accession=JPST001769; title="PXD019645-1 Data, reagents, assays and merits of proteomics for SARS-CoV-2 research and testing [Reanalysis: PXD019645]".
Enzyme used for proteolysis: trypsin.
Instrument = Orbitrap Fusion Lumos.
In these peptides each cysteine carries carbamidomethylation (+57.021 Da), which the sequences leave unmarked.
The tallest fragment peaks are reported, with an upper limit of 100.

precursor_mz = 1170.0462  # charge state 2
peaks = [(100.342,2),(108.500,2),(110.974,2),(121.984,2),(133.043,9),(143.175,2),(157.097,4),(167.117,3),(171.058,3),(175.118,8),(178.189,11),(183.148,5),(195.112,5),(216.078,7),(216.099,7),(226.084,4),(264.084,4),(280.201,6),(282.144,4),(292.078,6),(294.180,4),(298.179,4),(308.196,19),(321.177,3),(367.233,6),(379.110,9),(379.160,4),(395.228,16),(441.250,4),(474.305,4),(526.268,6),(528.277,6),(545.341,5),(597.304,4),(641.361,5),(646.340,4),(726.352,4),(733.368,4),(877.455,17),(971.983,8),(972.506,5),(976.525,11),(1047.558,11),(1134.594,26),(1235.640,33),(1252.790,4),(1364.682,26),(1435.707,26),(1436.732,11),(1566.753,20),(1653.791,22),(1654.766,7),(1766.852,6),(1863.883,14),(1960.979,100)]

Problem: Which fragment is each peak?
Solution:
133.043 → a1
167.117 → PP-CO internal
175.118 → y1
195.112 → PP internal
264.084 → a2
282.144 → SPP internal
292.078 → b2
308.196 → PPI internal
379.110 → b3
395.228 → SPPI internal
474.305 → y4
526.268 → PPISM internal
545.341 → y5
597.304 → PPISMA internal
877.455 → y8
971.983 → y19-H2O++
976.525 → y9
1047.558 → y10
1134.594 → y11
1235.640 → y12
1364.682 → y13
1435.707 → y14
1566.753 → y15
1653.791 → y16
1960.979 → y19

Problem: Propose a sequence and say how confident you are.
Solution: {"CMSPPISMAETSAVCTAASVIR": "99%"}

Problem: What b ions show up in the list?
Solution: b2 and b3.